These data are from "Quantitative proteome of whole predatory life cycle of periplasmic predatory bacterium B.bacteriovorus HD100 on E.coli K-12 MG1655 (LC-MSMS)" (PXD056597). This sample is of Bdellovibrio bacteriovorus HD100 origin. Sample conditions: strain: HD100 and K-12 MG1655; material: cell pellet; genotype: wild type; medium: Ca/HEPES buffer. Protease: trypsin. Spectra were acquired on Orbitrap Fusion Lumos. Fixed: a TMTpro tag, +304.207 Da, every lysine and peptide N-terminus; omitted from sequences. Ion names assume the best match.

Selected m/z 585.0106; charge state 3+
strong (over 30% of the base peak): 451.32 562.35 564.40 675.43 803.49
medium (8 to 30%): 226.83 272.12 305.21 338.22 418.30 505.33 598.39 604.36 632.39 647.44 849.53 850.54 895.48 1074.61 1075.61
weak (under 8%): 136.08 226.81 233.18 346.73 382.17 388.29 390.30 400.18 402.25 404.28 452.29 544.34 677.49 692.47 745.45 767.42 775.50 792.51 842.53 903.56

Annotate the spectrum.
mz,ion
451.32,y1 +K
598.39,y2 +F
745.45,y3 +F
404.28,b1 +V
604.36,b3 +AE
767.42,b4 +Y
895.48,b5 +Q
136.08,Y immonium
305.21,intact tag

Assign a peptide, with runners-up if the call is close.
VAEYQIFFK 99%
Probable second peptide in the scan: ISGLQVGDLLK, charge 3, m/z 584.37; its peaks: b2 505.33, b3 562.35, y2 564.40, b4 675.43, y3 677.49, y4 792.51, b5 803.49, y5 849.53, b8 1074.61